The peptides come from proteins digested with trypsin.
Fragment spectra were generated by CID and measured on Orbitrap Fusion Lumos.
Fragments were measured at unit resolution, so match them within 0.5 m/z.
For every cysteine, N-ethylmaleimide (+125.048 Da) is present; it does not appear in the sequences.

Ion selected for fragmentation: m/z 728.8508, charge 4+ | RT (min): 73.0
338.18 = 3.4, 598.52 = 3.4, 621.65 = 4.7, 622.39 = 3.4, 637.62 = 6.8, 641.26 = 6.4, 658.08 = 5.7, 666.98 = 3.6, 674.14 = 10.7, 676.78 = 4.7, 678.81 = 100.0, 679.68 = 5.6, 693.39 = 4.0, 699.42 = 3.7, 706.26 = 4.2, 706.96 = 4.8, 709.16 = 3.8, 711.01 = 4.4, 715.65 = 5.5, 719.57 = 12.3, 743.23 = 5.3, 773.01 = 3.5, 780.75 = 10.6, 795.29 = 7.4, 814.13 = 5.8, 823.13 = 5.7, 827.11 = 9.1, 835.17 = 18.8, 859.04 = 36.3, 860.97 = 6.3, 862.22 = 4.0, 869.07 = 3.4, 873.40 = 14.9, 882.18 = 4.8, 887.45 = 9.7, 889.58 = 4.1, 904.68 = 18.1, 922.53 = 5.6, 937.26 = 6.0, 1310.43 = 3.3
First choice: SIHAYIMGEHGDSEFAVWSHANVAGVK (prob. 0.99)
Mods: none
Calculated monoisotopic mass: 2911.3712 Da
Matched intensity: 35%
Cleavages seen: 9 of 26
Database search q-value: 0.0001
Measured neutral mass: 2911.374 Da
Residues the ladder does not order: S1-I2, Y5-E9, G11-E14, F15-W18, A21-K27
Identified fragments:
338.18 = 3.4 = b3+, 598.52 = 3.4 = ?, 621.65 = 4.7 = ?, 622.39 = 3.4 = ?, 637.62 = 6.8 = y18+++, 641.26 = 6.4 = y7-NH3+, 658.08 = 5.7 = y7+, 666.98 = 3.6 = ?, 674.14 = 10.7 = ?, 676.78 = 4.7 = ?, 678.81 = 100.0 = ?, 679.68 = 5.6 = ?, 693.39 = 4.0 = y13++, 699.42 = 3.7 = ?, 706.26 = 4.2 = ?, 706.96 = 4.8 = ?, 709.16 = 3.8 = ?, 711.01 = 4.4 = ?, 715.65 = 5.5 = ?, 719.57 = 12.3 = ?, 743.23 = 5.3 = ?, 773.01 = 3.5 = ?, 780.75 = 10.6 = ?, 795.29 = 7.4 = y8+, 814.13 = 5.8 = ?, 823.13 = 5.7 = ?, 827.11 = 9.1 = ?, 835.17 = 18.8 = y23+++, 859.04 = 36.3 = y16++ or y24+++, 860.97 = 6.3 = ?, 862.22 = 4.0 = ?, 869.07 = 3.4 = ?, 873.40 = 14.9 = b16++ or b8+, 882.18 = 4.8 = y9+, 887.45 = 9.7 = y17++, 889.58 = 4.1 = ?, 904.68 = 18.1 = y25+++, 922.53 = 5.6 = ?, 937.26 = 6.0 = ?, 1310.43 = 3.3 = ?